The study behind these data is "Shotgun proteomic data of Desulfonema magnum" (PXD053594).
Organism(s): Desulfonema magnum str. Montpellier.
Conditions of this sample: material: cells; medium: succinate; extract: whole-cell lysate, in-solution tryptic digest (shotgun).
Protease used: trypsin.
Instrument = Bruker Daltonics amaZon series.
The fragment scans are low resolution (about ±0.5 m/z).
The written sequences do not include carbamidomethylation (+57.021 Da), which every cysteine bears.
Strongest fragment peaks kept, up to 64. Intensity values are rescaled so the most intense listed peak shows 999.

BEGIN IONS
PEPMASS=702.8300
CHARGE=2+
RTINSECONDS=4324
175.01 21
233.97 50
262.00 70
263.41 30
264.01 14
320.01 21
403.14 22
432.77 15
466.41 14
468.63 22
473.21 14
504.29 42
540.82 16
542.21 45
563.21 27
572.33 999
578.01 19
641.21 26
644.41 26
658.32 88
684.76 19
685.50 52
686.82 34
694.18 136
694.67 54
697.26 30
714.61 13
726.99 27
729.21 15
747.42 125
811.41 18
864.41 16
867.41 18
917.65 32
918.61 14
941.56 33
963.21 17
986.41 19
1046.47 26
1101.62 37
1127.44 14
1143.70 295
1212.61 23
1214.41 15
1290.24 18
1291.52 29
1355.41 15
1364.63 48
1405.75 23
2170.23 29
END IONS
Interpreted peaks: y1 (175.01), a2 (233.97), b2 (262.00), y3 (403.14), y4 (504.29), b5-NH3 (542.21), y10 2+ (572.33), b6-NH3 (641.21), b6 (658.32), parent-H2O 2+ (694.18), parent-NH3 2+ (694.67), y6 (747.42), y8 (917.65), y8 isotope (918.61), y9 (1046.47), b10 (1101.62), y10 (1143.70), b11-H2O (1212.61)
Likeliest peptide: NFPEAVNETVER
Match confidence: 0.99
Molecular formula: C60H93N17O22
Precursor mass error: -16.1 ppm
Cleavages seen: 8 of 11
Source protein: Cytoplasmic protein (dnm_016480, A0A975BHR0)
Residues: 83-94
Taxon: Desulfonema magnum